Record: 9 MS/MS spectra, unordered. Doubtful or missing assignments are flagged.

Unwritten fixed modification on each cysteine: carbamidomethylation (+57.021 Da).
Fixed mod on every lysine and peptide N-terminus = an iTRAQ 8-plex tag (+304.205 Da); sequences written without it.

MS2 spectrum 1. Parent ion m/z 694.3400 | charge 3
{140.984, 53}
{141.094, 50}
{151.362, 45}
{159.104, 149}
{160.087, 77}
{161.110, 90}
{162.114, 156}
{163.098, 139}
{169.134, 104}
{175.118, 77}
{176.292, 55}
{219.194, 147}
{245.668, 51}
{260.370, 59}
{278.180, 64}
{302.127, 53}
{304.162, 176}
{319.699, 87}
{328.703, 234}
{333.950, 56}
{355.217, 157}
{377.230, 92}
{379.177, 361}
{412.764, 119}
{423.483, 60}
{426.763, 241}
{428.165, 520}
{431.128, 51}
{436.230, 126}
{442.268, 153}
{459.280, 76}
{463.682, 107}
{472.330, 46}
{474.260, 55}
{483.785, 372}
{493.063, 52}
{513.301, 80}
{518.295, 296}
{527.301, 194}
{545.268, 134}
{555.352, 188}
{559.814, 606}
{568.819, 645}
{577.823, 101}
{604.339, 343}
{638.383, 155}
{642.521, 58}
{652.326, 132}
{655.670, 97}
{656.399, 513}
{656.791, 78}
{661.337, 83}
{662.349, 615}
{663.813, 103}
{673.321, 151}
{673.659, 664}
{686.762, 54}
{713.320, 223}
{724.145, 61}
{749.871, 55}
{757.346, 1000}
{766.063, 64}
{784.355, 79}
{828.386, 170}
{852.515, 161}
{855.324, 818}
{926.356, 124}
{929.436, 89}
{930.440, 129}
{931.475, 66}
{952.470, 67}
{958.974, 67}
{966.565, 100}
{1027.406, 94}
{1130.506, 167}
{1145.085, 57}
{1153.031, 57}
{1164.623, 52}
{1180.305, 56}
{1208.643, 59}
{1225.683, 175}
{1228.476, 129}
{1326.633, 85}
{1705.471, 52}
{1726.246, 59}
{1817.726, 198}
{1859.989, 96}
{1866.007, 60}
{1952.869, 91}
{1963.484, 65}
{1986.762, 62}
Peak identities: no ion series assigned
Suggested sequence: not identified

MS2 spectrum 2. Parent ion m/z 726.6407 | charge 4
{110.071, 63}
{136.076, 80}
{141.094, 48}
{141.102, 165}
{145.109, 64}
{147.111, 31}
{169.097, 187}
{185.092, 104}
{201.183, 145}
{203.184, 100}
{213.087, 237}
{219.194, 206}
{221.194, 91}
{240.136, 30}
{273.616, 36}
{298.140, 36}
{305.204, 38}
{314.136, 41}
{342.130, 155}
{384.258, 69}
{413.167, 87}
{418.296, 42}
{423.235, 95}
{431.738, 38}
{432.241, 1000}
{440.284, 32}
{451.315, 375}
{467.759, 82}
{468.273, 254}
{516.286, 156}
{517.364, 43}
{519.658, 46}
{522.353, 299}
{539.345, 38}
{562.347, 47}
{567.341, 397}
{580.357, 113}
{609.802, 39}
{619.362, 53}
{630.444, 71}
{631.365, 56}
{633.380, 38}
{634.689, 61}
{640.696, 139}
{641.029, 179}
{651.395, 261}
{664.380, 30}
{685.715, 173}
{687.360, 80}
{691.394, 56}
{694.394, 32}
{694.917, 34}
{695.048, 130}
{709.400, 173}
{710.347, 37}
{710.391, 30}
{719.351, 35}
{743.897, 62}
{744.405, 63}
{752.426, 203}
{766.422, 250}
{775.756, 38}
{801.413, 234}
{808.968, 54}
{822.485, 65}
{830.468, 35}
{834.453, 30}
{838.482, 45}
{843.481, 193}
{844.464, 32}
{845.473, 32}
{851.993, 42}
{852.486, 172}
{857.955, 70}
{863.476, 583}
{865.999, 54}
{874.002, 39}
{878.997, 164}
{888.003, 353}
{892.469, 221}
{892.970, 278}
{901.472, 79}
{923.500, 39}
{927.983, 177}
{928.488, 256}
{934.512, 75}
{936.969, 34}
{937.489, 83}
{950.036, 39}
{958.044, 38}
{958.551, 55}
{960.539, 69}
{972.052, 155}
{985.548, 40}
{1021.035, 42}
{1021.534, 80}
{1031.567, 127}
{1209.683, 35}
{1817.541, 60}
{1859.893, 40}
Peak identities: y_1 (451.315), y_2 (522.353), y_3 (651.395), y_4 (766.422), y_5 (863.476), y_5 2+ (432.241), y_6 (934.512), y_6 2+ (467.759), y_7 (1031.567), y_7 2+ (516.286), b_1 (468.273), b_2 (567.341), b_9 2+ (687.360), b_10 2+ (743.897), b_11 2+ (801.413), b_12 2+ (857.955), b_13 2+ (901.472), b_16 2+ (1021.035), y_3-H2O (633.380), y_5-H2O (845.473), y_5-H2O 2+ (423.235), b_10-H3PO4 2+ (694.917), b_11-H3PO4 2+ (752.426), b_12-H3PO4 2+ (808.968), b_13-H3PO4 2+ (852.486), b_13-H2O 2+ (892.469), b_14-H3PO4 2+ (888.003), b_14-H2O 2+ (927.983), b_14-NH3 2+ (928.488), b_16-H3PO4 2+ (972.052), a_1 (440.284), a_2 (539.345), int(AP-CO) (141.102), int(AP) (169.097), int(PD-CO) (185.092), int(PD) (213.087), int(APA) (240.136), int(PDE) (342.130), int(APDE) (413.167), imm(Y) (136.076), b_10 2+ 13C (744.405), b_13-H2O 2+ 13C (892.970), b_16 2+ 13C (1021.534)
Suggested sequence: YVPVS(+79.97)TSRVLDLSAPAPDEAK - uncertain; YVPVSTS(+79.97)RVLDLSAPAPDEAK - outside chance; YVPVST(+79.97)SRVLDLSAPAPDEAK - outside chance
The site of the modification is ambiguous.

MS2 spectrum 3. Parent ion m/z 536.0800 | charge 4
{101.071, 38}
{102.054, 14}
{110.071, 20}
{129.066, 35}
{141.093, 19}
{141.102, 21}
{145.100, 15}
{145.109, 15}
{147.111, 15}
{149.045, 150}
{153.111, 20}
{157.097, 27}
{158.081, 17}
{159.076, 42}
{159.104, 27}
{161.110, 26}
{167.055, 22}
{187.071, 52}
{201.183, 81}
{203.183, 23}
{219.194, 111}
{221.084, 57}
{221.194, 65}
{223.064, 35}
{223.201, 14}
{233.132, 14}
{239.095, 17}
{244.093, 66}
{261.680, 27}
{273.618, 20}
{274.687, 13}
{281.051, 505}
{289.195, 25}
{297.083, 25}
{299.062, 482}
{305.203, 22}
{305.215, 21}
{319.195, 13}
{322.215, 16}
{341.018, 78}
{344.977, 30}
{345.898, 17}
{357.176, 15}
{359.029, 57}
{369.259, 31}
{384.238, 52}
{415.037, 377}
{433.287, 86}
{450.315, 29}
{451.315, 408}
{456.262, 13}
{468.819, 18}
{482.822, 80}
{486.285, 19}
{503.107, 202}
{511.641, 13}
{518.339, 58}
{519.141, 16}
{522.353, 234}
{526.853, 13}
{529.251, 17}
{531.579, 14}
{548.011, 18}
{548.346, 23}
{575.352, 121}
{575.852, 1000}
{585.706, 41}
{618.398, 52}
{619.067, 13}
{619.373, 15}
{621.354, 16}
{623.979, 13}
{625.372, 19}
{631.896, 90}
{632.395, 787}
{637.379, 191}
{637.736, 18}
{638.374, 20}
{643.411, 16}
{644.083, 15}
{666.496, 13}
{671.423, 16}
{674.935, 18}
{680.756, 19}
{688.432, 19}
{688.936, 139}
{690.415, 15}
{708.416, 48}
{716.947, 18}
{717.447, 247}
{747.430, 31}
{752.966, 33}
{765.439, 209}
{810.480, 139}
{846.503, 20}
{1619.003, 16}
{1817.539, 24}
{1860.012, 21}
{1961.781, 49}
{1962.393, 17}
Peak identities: y_1 (451.315), y_2 (522.353), y_2 2+ (261.680), y_3 (637.379), y_3 2+ (319.195), y_4 (708.416), y_5 (765.439), b_1 2+ (369.259), b_2 2+ (433.287), b_3 2+ (482.822), b_4 2+ (518.339), b_5 2+ (575.852), b_6 2+ (632.395), b_7 2+ (688.936), b_8 2+ (717.447), b_9 2+ (752.966), b_10 2+ (810.480), y_3-H2O (619.373), y_4-H2O (690.415), y_5-H2O (747.430), precursor-H2O 4+ (531.579), int(GA) (129.066), int(AD-CO) (159.076), int(AD) (187.071), int(GAD) (244.093), int(IGAD) (357.176), imm(Q) (101.071), whole tag (305.215), y_3 13C (638.374)
Suggested sequence: KQVADLIGADAK - secure
PTMs: only the fixed ones
Explained intensity: 53%
Order taken from the database: none

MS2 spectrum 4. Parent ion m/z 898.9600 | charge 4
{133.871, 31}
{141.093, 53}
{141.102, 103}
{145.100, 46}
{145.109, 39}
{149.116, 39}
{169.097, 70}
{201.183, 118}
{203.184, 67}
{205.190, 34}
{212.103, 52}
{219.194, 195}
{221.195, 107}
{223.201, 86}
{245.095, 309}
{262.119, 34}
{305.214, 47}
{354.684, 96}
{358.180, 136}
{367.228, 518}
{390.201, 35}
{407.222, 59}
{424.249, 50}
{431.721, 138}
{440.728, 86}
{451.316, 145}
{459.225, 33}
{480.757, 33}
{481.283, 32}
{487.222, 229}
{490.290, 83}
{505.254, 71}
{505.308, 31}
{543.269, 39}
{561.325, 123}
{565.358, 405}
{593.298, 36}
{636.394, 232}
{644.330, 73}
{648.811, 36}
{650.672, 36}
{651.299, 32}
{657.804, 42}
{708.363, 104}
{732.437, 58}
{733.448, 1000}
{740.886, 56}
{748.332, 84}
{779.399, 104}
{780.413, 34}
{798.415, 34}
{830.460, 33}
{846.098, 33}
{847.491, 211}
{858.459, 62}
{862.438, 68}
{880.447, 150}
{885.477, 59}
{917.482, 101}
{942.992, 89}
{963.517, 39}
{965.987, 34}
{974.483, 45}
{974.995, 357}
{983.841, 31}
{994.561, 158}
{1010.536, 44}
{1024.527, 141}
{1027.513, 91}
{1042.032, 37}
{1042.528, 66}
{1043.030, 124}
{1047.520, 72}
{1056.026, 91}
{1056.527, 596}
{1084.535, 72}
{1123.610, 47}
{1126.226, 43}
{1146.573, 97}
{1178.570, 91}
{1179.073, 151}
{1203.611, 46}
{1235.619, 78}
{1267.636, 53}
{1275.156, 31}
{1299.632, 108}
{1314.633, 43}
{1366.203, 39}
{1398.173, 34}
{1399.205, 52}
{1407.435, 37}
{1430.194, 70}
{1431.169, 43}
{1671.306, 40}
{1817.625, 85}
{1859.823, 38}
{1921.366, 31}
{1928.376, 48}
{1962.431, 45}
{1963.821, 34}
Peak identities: y_1 (451.316), y_2 (565.358), y_3 (636.394), y_4 (733.448), y_4 2+ (367.228), y_5 (847.491), y_5 2+ (424.249), y_6 (994.561), y_7 (1123.610), y_10 2+ (740.886), b_2 (490.290), b_3 (561.325), b_4 (708.363), b_5 (779.399), b_6 (880.447), b_7 (1027.513), b_8 (1084.535), b_10 (1314.633), b_12 2+ (917.482), b_13 2+ (974.995), b_14 2+ (1056.527), b_16 2+ (1178.570), b_18 2+ (1299.632), b_20 2+ (1430.194), y_5-NH3 (830.460), b_6-H2O (862.438), b_7-CH4SO (963.517), b_13-H2O 2+ (965.987), b_14-H2O 2+ (1047.520), int(PA-CO) (141.102), int(PA) (169.097), int(NP) (212.103), int(PM(+15.99)) (245.095), int(FN) (262.119), int(PM(+15.99)L) (358.180), int(LEF) (390.201), int(PM(+15.99)LE) (487.222), int(PM(+15.99)LEFN) (748.332), whole tag (305.214), b_5 13C (780.413), b_16 2+ 13C (1179.073)
Suggested sequence: GQAM(+15.99)ATFGTESKDYPM(+15.99)LEFNPANK isolated at M+1 - probable; GQAM(+15.99)ATFGTESKDYP(+15.99)MLEFNPANK isolated at M+1 - outside chance
The site of the modification is ambiguous.
PTMs: oxidation on M4 and oxidation on M16
Explained intensity: 65%
Order taken from the database: G1-Q2, T9-E10, S11-K12, P15-M16

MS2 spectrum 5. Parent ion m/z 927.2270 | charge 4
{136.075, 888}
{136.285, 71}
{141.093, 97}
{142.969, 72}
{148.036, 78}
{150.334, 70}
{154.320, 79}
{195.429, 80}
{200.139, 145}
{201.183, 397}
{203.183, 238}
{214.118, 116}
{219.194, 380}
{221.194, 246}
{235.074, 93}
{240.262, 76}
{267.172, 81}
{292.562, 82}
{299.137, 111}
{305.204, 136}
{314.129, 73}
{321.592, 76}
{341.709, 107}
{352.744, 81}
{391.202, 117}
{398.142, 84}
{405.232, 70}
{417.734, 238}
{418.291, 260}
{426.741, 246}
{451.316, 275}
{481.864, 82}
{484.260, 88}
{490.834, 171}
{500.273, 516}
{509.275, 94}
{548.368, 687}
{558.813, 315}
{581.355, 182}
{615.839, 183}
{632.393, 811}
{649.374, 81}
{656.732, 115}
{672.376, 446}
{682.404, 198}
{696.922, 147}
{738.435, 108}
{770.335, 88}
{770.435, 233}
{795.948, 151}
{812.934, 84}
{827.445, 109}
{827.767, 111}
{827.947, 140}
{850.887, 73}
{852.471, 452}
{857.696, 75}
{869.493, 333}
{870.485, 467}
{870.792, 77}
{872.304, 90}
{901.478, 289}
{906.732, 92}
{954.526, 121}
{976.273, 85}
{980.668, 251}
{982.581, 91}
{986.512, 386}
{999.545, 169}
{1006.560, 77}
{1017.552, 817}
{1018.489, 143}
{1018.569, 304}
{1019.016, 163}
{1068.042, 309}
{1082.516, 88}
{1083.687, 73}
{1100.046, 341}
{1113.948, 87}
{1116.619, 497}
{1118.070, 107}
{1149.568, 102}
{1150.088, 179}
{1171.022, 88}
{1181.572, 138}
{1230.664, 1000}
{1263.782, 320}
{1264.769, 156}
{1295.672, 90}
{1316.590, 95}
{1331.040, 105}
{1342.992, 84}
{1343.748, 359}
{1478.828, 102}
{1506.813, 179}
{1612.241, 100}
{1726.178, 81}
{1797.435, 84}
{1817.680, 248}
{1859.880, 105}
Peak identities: y_1 (451.316), y_2 (548.368), y_3 (980.668), y_3 2+ (490.834), y_6 (1263.782), y_6 2+ (632.393), y_7 2+ (696.922), y_8 2+ (770.435), y_9 2+ (827.947), y_10 2+ (901.478), y_13 2+ (1100.046), y_14 2+ (1181.572), b_1 (418.291), b_2 (581.355), b_3 (682.404), b_5 (870.485), b_6 (1017.552), b_7 (1116.619), b_8 (1230.664), b_9 (1343.748), b_10 (1506.813), y_8-CH4SO 2+ (738.435), y_9-CH4SO 2+ (795.948), y_10-CH4SO 2+ (869.493), y_13-CH4SO 2+ (1068.042), y_14-CH4SO 2+ (1149.568), b_5-H2O (852.471), b_6-H2O (999.545), a_10 (1478.828), int(VN) (214.118), int(SM(+15.99)) (235.074), int(NLY) (391.202), int(YSM(+15.99)) (398.142), imm(Y) (136.075), b_6 13C (1018.569), y_14-CH4SO 2+ 13C (1150.088), y_6 13C (1264.769)
Suggested sequence: LYTSTFVNLYYSM(+15.99)FDM(+15.99)EPADKPK isolated at M+1 - secure
PTMs: oxidation on M13 and oxidation on M16
Explained intensity: 57%
Order taken from the database: S4-T5, Y11-M13, P18-D20

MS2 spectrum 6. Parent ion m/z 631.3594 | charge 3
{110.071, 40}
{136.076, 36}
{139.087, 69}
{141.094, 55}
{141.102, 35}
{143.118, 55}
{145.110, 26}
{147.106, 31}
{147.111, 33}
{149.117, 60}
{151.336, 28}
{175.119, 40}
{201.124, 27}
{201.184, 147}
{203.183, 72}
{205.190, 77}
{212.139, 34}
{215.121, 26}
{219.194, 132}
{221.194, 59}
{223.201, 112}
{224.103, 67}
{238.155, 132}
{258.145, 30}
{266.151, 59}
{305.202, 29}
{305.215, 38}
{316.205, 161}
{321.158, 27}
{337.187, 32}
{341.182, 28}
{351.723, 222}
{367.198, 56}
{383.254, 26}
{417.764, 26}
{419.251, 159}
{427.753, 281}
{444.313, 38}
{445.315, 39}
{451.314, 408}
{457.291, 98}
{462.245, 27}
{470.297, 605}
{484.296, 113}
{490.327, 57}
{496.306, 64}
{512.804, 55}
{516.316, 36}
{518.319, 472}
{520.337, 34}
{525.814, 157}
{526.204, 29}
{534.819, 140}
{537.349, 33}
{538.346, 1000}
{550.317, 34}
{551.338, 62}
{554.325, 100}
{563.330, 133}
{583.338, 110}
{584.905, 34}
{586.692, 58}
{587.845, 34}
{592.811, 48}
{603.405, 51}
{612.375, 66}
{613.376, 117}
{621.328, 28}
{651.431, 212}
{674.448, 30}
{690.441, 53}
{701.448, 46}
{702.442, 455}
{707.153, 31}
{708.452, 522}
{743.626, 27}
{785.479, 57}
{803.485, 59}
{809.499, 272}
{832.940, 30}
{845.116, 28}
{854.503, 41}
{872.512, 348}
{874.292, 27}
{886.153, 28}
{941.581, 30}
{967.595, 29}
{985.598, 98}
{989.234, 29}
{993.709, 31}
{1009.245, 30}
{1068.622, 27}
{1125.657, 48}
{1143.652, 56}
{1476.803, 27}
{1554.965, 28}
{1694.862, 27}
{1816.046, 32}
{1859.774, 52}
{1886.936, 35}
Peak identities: y_1 (451.314), y_2 (538.346), y_3 (651.431), y_4 (708.452), y_5 (809.499), b_1 (419.251), b_2 (518.319), b_4 (702.442), b_5 (803.485), y_2-H2O (520.337), y_4-H2O (690.441), y_7-H3PO4 2+ (496.306), b_5-H2O (785.479), b_6-H3PO4 (872.512), b_7-H3PO4 (985.598), b_9-H3PO4 (1143.652), a_2 (490.327), a_3 (603.405), a_4 (674.448), int(LS) (201.124), int(GLS) (258.145), whole tag (305.215)
Suggested sequence: NVLATS(+79.97)LTGLSK - secure
PTMs: phosphorylation on S6
Explained intensity: 46%
Order taken from the database: L3-A4, S6-L7

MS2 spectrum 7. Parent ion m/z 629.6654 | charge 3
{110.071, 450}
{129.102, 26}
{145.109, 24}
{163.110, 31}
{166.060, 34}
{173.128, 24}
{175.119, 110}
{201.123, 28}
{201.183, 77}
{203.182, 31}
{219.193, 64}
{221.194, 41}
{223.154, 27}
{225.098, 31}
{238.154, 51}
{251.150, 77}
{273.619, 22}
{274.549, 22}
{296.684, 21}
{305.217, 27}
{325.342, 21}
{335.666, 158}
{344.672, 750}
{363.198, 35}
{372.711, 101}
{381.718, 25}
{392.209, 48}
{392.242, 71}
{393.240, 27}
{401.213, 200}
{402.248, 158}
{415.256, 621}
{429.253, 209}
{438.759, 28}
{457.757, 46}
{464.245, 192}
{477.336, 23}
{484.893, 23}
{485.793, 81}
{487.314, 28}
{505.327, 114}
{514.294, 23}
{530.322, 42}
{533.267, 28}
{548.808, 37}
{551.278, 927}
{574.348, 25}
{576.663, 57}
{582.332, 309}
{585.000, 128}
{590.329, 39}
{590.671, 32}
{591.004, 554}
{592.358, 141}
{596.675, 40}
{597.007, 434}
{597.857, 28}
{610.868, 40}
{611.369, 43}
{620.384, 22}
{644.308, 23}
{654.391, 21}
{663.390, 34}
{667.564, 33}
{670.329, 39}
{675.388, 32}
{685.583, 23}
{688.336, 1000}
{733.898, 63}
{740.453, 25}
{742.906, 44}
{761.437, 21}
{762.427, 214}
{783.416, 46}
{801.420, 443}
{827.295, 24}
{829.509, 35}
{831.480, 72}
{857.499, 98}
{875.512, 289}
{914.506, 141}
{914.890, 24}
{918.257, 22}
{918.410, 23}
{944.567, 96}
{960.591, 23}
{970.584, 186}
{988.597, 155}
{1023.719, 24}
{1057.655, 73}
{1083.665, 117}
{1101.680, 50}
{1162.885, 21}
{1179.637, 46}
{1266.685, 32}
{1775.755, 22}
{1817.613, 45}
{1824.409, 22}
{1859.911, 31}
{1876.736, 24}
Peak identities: y_1 (175.119), y_3 (363.198), y_4 (464.245), y_5 (551.278), y_6 (688.336), y_6 2+ (344.672), y_7 (801.420), y_7 2+ (401.213), y_8 (914.506), y_8 2+ (457.757), y_9 2+ (514.294), b_1 (392.242), b_2 (505.327), b_3 (592.358), y_5-H2O (533.267), y_6-H2O (670.329), y_6-H2O 2+ (335.666), y_7-H2O (783.416), y_7-H2O 2+ (392.209), y_10-H3PO4 2+ (548.808), b_2-H2O (487.314), b_3-H2O (574.348), b_5-H3PO4 (762.427), b_6-H3PO4 (875.512), b_7-H3PO4 (988.597), b_8-H3PO4 (1101.680), b_10-H3PO4 2+ (663.390), a_2 (477.336), precursor-H3PO4 3+ (597.007), int(LS-CO) (173.128), int(LS) (201.123), int(LH-CO) (223.154), int(HS) (225.098), int(LH) (251.150), imm(H) (110.071), whole tag (305.217), b_1 13C (393.240)
Suggested sequence: SLSTS(+79.97)LLLHSTSTR - probable
PTMs: phosphorylation on S5
Explained intensity: 60%
Order taken from the database: T4-S5, S12-T13

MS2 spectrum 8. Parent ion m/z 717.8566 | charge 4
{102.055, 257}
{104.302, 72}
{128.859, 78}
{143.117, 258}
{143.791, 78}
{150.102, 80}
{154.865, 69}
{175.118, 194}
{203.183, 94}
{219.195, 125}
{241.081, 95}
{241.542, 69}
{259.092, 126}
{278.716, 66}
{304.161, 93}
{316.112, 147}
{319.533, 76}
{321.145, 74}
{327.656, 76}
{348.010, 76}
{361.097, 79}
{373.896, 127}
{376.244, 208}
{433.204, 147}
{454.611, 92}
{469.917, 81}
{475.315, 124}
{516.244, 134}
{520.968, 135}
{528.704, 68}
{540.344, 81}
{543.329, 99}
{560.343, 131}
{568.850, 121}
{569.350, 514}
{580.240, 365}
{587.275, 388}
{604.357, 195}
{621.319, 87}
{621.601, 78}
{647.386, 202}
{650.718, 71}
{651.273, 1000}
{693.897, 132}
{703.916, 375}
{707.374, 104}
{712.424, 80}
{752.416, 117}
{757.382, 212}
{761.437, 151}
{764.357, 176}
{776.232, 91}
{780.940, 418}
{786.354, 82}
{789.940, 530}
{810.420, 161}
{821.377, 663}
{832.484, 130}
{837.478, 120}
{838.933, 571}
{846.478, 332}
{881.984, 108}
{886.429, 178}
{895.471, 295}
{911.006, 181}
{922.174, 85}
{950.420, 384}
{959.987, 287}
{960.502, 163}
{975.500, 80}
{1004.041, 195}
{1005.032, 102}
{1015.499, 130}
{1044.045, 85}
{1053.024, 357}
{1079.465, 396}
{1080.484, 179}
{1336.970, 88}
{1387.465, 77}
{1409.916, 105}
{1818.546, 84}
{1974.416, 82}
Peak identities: y_1 (175.118), y_2 (304.161), y_3 (433.204), y_4 (580.240), y_5 (651.273), y_6 (764.357), y_7 (821.377), y_8 (950.420), y_9 (1079.465), b_1 (376.244), b_2 (475.315), b_3 (604.357), b_5 2+ (569.350), b_9 2+ (810.420), b_10 2+ (838.933), b_11 2+ (895.471), b_12 2+ (959.987), b_14 2+ (1053.024), y_4-CH4SO (516.244), y_5-CH4SO (587.275), y_7-CH4SO (757.382), y_8-CH4SO (886.429), b_5-H2O 2+ (560.343), b_7-H3PO4 2+ (647.386), b_8-H3PO4 2+ (703.916), b_9-H3PO4 2+ (761.437), b_10-H3PO4 2+ (789.940), b_11-H3PO4 2+ (846.478), b_12-H3PO4 2+ (911.006), b_13-H2O 2+ (1015.499), b_14-H3PO4 2+ (1004.041), b_14-H2O 2+ (1044.045), int(EE-H2O) (241.081), int(EE) (259.092), int(EEG) (316.112), imm(E) (102.055), b_12 2+ 13C (960.502), y_9 13C (1080.484)
Suggested sequence: AVETKSS(+79.97)IDGIEEGLAM(+15.99)EER - uncertain; AVETKS(+79.97)SIDGIEEGLAM(+15.99)EER - outside chance; AVET(+79.97)KSSIDGIEEGLAM(+15.99)EER - outside chance
The site of the modification is ambiguous.

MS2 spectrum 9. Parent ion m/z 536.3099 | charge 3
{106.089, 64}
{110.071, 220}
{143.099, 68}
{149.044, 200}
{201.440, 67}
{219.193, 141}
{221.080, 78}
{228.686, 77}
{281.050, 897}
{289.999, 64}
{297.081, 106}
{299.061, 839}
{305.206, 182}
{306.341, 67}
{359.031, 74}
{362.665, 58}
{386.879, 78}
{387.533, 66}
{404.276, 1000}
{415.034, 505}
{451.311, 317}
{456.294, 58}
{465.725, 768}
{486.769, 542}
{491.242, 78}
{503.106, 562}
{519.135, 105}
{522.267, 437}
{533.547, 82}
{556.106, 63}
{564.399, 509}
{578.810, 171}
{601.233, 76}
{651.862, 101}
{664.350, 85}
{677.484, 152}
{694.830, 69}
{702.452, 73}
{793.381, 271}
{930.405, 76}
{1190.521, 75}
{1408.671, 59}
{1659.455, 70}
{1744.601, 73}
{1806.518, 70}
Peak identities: no ion series assigned
Suggested sequence: no reliable match

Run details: The sample comes from Phaeodactylum tricornutum. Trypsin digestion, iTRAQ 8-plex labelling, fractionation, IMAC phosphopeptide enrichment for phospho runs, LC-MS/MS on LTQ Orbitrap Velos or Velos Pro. Mass spectrometer used: LTQ Orbitrap Velos.